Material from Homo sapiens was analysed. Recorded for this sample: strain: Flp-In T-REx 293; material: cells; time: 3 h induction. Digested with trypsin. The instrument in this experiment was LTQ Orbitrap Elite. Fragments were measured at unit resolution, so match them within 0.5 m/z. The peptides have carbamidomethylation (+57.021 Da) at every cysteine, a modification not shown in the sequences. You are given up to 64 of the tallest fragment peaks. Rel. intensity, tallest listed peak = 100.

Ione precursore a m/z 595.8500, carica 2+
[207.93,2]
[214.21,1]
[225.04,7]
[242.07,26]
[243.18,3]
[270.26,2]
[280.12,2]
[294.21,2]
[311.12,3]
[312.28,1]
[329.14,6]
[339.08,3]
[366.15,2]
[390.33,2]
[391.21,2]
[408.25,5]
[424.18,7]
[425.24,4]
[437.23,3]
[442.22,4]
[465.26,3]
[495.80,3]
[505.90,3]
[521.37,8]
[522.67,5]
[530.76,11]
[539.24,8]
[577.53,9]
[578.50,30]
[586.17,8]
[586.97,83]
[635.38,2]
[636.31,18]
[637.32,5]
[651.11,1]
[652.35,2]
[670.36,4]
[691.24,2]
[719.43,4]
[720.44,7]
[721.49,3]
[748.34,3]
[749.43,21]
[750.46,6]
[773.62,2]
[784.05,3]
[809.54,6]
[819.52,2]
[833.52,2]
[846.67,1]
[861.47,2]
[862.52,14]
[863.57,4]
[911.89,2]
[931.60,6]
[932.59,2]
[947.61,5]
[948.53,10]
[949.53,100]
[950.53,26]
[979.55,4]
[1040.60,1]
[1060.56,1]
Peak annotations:
| m/z | ion |
|---|---|
| 225.04 | b2-NH3 |
| 242.07 | b2 |
| 311.12 | b3-H2O |
| 329.14 | b3 |
| 408.25 | y3 |
| 424.18 | b4-H2O |
| 442.22 | b4 |
| 521.37 | y4 |
| 530.76 | y9-H2O++ or y9-NH3++ |
| 539.24 | y9++ |
| 586.97 | prec-H2O++ |
| 636.31 | y5 |
| 637.32 | y5 isotope |
| 652.35 | b6-H2O |
| 670.36 | b6 |
| 749.43 | y6 |
| 750.46 | y6 isotope |
| 862.52 | y7 |
| 863.57 | y7 isotope |
| 931.60 | y8-H2O |
| 949.53 | y8 |
| 950.53 | y8 isotope |
ID: IQSLLDIQEK[Label:2H(4)] (high)
PTMs: a SILAC label on K10 | Theoretical neutral mass: 1189.6856 Da | Matched intensity: 70% | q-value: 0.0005 | Protein match: Ubiquitin carboxyl-terminal hydrolase 7 (USP7, Q93009) | Location: 1024-1033